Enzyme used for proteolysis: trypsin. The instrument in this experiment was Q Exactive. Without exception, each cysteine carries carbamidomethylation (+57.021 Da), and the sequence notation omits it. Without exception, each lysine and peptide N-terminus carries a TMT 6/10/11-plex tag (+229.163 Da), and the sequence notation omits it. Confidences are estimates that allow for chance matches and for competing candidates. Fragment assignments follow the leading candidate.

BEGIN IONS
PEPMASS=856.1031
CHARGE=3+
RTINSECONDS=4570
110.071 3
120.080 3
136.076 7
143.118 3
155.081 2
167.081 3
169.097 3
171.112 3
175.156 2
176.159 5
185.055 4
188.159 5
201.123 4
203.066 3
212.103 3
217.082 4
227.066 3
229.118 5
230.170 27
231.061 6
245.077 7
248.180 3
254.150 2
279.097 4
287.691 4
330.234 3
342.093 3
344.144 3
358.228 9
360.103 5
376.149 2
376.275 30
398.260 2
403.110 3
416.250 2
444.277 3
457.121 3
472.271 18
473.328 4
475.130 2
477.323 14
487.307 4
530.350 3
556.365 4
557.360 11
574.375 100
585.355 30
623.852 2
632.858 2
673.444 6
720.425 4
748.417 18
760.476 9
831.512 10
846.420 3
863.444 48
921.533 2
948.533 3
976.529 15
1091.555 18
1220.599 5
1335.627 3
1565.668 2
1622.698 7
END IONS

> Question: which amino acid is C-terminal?
Lysine, symbol K.

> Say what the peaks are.
y3 574.375
b5 863.444
y1 376.275
b3 585.355
whole tag 230.170
b4 748.417
b7 1091.555
b2 472.271
b6 976.529
y2 477.323
a3 557.360
y6 831.512
b1 358.228
y5 760.476
internal DE 245.077
b12 1622.698
imm Y 136.076
y4 673.444
internal DD 231.061
b8 1220.599
internal DED 360.103
internal DL 229.118
internal DE-CO 217.082
y3 2+ 287.691
y3-H2O 556.365
internal DL-CO 201.123
a4 720.425
internal YD 279.097
internal DD-CO 203.066
internal GI 171.112
b9 1335.627
a1 330.234
internal GI-CO 143.118
internal DED-H2O 342.093
internal DLD 344.144
a6 948.533
internal DE-H2O 227.066
a2 444.277
internal DDDG 403.110
b5-NH3 846.420
internal DEDD 475.130
b11 1565.668

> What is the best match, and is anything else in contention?
QNLYDLDEDDDGIASVPTK (prob. 0.99)

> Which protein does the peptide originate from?
Polymerase delta-interacting protein 3 (POLDIP3, Q9BY77), residues 179 to 197.

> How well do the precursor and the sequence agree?
Referenced to the computed m/z of 856.1023, the error is +0.9 ppm.

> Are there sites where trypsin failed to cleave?
It has none.